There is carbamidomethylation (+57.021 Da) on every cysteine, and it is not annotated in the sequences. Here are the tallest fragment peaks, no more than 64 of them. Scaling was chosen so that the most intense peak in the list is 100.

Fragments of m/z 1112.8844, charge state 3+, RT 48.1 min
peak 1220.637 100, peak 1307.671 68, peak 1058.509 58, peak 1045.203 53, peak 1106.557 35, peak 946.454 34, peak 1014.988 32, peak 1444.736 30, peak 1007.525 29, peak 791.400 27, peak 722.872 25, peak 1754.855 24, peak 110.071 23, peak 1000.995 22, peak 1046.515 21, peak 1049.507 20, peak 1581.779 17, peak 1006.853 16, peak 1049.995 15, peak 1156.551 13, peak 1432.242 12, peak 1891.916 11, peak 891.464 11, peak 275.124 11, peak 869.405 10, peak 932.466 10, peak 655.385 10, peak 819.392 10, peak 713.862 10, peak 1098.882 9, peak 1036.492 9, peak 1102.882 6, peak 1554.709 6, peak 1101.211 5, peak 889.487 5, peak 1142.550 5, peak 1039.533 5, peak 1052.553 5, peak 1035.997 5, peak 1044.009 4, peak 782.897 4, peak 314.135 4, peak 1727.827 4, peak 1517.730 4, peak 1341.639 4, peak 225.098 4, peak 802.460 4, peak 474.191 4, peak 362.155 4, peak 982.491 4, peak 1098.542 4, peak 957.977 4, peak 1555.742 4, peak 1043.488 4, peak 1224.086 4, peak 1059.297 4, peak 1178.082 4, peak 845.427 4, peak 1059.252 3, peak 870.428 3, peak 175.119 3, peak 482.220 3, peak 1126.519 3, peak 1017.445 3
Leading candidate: SDDRPNALLSSPATETVHHSPAYSFPAAIQR with an M+1 precursor
Posterior probability: 90%
Could also be: n/a
Modifications: none
Elemental formula: C145H223N43O48
Theoretical neutral mass: 3334.6331 Da
Intensity explained: 78%
Bonds covered: 16 of 30
Source protein: DISP complex protein LRCH3 (LRCH3, Q96II8)
Residues: 573-603
Neutral mass: 3335.631 Da (M+1 peak)
Residues the ladder does not order: S1-D2, P5-L8, P12-E15, T16-V17, P21-A22, P26-Q30
Marked peaks:
110.071 imm. H
175.119 y1
225.098 HS internal
275.124 HH internal
362.155 HHS internal
474.191 b4
655.385 y6
713.862 y13-18^2
722.872 y13^2
782.897 y14-17^2
791.400 y14^2
802.460 y7
819.392 b16-18^2
869.405 b8
889.487 y8
891.464 y16^2
946.454 b18^2
982.491 b9
1006.853 y28^3
1014.988 b19^2
1045.203 y29^3
1049.507 b20-18^2
1049.995 b20-17^2
1052.553 y9
1058.509 b20^2
1106.557 prec-18^3
1142.550 b22^2
1156.551 b11
1220.637 y11
1224.086 b23^2
1307.671 y12
1444.736 y13
1554.709 b15
1581.779 y14
1754.855 b17
1891.916 b18

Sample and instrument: Organism of origin: Homo sapiens. The proteins were cleaved with trypsin. Fragment ions were generated by HCD.